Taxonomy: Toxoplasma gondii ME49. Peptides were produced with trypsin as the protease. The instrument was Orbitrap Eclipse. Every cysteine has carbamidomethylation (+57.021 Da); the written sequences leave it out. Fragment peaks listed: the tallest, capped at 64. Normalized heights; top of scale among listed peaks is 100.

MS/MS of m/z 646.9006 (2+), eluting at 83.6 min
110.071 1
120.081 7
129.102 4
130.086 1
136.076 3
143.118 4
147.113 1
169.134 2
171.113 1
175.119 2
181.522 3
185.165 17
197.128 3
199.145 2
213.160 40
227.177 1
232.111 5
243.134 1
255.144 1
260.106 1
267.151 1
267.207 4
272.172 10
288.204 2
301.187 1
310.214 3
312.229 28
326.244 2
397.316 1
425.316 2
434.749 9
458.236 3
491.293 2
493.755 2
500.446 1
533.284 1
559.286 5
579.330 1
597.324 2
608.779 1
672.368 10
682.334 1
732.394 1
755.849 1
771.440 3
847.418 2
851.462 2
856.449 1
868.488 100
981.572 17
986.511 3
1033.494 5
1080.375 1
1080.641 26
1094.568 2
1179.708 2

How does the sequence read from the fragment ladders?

Precursor: m/z 646.9006; charge: 2+; neutral mass: 1291.787 Da.

The y ions, taken from the C-terminus, build up from water plus a proton (19.018):
y1 175.119: +156.101 = R
y2 272.172: +97.053 = P
y? 458.236: +186.064 = a mass that would fit W, or A + D, or E + G
y? 559.286: +101.050 = T
y? 672.368: +113.082 = L/I
y? 771.440: +99.072 = V
y? 868.488: +97.048 = P
y? 981.572: +113.084 = L/I
y? 1080.641: +99.069 = V
y? 1179.708: +99.067 = V
From the final y ion to the full peptide (MH+): 113.09 = L/I

b ions, from the N-terminus, starting at a proton (1.007):
b2 213.160: +212.153 = a mass that would fit L/I + V
b3 312.229: +99.069 = V
b4 425.316: +113.087 = L/I

Partial sequence: LVVLPVLT<186.064>PR. L = Leu or Ile.

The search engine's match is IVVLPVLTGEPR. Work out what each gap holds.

186.064: GE, 186.064 by calculation
The peptide's calculated mass is 1291.786 Da.

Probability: 0.99
Peak assignments:
175.119: y1
272.172: y2
458.236: y4
559.286: y5
672.368: y6
771.440: y7
868.488: y8
434.749: y8++
981.572: y9
491.293: y9++
1080.641: y10
1179.708: y11
213.160: b2
312.229: b3
425.316: b4
255.144: y2-NH3
851.462: y8-NH3
185.165: a2
397.316: a4
169.134: internal PV-CO
197.128: internal PV
199.145: internal VV
310.214: internal VLP
597.324: internal PVLTGE